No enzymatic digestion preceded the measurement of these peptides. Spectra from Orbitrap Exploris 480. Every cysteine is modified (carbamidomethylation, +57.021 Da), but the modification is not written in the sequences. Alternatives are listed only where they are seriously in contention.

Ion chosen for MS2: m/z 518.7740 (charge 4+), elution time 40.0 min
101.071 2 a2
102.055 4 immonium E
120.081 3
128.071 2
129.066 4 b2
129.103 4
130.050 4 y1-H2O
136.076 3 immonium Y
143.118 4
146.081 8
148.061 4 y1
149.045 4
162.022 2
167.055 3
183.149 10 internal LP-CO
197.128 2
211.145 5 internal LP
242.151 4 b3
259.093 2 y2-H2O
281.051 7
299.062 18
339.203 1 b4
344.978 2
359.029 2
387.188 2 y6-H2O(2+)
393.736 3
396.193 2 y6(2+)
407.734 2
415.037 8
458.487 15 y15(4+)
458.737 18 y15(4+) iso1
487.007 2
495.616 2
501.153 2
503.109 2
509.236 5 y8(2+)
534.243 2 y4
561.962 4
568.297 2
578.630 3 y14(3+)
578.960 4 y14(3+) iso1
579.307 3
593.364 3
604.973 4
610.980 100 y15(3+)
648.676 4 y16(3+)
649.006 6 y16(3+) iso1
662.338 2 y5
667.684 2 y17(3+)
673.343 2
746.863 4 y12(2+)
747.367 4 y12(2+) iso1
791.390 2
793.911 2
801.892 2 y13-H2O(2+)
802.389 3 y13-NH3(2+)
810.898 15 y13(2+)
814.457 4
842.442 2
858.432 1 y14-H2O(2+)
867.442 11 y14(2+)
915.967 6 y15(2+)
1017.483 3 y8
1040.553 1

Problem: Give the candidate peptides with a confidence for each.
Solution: AGLPLQVRGYPEEKKEEE, 99%